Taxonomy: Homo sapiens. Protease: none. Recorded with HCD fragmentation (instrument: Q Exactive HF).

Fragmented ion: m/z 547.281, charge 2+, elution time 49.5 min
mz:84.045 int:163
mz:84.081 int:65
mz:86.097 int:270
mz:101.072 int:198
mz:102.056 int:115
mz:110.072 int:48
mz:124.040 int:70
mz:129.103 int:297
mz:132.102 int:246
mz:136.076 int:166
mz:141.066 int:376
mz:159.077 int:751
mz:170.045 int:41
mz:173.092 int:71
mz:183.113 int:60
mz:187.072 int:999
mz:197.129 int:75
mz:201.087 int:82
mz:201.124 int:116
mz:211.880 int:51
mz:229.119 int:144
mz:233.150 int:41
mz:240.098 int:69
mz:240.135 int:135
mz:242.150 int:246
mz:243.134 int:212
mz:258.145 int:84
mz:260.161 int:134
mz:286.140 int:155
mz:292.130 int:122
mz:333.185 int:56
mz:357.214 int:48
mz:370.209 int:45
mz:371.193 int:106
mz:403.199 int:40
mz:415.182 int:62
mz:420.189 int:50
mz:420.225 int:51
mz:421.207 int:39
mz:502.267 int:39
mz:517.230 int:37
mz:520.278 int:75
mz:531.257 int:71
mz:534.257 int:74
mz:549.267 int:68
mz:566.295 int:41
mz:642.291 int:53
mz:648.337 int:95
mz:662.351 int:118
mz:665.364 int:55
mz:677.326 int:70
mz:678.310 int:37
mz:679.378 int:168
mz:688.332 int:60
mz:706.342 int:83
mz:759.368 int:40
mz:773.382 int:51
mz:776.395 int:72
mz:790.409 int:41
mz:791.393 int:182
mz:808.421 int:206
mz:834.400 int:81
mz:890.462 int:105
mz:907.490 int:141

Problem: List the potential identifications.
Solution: GEVEKYQQL, probability 0.99

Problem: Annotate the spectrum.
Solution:
y1: 132.10
y2: 260.16
y5: 679.38
y6: 808.42
y7: 907.49
b2: 187.07
b3: 286.14
b4: 415.18
b6: 706.34
b7: 834.40
y2-H2O: 242.15
y2-NH3: 243.13
y3-H2O: 370.21
y3-NH3: 371.19
y4-NH3: 534.26
y5-NH3: 662.35
y6-H2O: 790.41
y6-NH3: 791.39
y7-NH3: 890.46
b6-H2O: 688.33
a2: 159.08
a3: 258.15
internal-EV-CO: 201.12
internal-EV: 229.12
internal-YQ: 292.13
internal-VEK: 357.21
internal-EKY-H2O: 403.20
internal-YQQ: 420.19
internal-KYQ: 420.23
internal-EKY: 421.21
internal-VEKY: 520.28
internal-EKYQ: 549.27
imm. E-H2O: 84.05
imm. K-NH3: 84.08
imm. L/I: 86.10
imm. Q: 101.07
imm. E: 102.06
imm. Y: 136.08